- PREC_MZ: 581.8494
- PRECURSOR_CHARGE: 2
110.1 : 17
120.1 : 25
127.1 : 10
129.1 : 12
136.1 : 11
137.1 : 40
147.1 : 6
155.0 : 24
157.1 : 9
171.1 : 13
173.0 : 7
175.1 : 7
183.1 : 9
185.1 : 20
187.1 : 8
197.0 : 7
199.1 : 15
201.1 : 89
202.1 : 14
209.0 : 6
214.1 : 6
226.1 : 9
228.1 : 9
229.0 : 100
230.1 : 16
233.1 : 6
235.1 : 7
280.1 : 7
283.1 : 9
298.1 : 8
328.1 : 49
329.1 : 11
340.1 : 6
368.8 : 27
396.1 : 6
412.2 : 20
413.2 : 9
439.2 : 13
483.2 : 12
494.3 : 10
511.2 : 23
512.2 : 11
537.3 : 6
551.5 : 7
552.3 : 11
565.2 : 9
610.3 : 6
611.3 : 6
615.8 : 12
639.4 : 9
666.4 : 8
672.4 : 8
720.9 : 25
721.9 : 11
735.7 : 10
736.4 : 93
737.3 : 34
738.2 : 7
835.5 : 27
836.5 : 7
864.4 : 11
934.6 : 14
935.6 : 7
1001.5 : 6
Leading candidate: DIVVPSLNVAK[Label:13C(6)15N(2)]
How sure: secure
Elemental formula: C46[13C]6H91N11[15N]2O16; Calculated mass: 1161.6849 Da; Source protein: Exocyst complex component 3 (EXOC3, O60645); Residues: 732-742; Taxon: Homo sapiens
Peaks accounted for: [(155.0, "y1"), (226.1, "y2"), (439.2, "y4"), (552.3, "y5"), (639.4, "y6"), (736.4, "y7"), (368.8, "y7++"), (835.5, "y8"), (934.6, "y9"), (229.0, "b2"), (328.1, "b3"), (611.3, "b6"), (137.1, "y1-H2O"), (209.0, "y2-NH3"), (201.1, "a2"), (737.3, "y7 iso1"), (836.5, "y8 iso1"), (935.6, "y9 iso1")]

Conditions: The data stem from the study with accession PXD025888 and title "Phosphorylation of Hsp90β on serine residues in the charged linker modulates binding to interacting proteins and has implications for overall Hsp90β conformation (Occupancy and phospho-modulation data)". The biological source of the sample is Homo sapiens. For these measurements the instrument was Orbitrap Fusion. Fragments were measured at unit resolution, so match them within 0.5 m/z.